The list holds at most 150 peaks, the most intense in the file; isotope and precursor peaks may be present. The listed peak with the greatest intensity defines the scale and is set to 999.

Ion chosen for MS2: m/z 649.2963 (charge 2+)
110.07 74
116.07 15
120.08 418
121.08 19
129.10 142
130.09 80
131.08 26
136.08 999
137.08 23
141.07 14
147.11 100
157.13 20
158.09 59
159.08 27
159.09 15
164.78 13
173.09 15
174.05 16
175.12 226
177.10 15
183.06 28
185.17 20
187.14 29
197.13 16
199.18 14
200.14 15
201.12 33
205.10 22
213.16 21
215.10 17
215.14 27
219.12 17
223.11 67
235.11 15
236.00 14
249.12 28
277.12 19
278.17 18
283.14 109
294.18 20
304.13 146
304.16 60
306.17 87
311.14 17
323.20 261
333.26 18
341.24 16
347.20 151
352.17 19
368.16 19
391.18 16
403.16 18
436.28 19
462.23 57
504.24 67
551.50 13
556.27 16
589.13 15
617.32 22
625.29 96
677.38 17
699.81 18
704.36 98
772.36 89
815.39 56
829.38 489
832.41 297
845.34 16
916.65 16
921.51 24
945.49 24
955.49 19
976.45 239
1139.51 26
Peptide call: ASYFGFYDTAR
Chance of being right: 99%
Theoretical neutral mass: 1296.5775 Da | Mass error: +0.4 ppm | Intensity explained: 61% | Backbone bonds with an ion: 8 of 10 | Precursor neutral mass: 1296.578 Da | Residues the ladder does not order: A1-S2, T9-A10
Fragment ions:
immonium F: 120.08
immonium F isotope: 121.08
a2: 131.08
immonium Y: 136.08
immonium Y isotope: 137.08
b2-H2O: 141.07
y1-NH3: 158.09
b2: 159.08
int TA: 173.09
y1: 175.12
int FG-CO: 177.10
int FG: 205.10
int YF-CO: 283.14
b3-H2O: 304.13
int YF: 311.14
y3: 347.20
int FGF: 352.17
int YFG: 368.16
y4: 462.23
y5: 625.29
y6: 772.36
y7: 829.38
y8: 976.45
y9: 1139.51

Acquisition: The study's record names Spodoptera frugiperda and Trichoplusia ni. Sample conditions: strain: Sf21; material: cells; extract: tryptic peptides, high pH reversed-phase prefractionated; method: MaxQuant Andromeda peak list, HCD FTMS. Proteins were subjected to digestion with trypsin. The peak lists were processed by MaxQuant, which moves fragments of known charge to their 1+ m/z.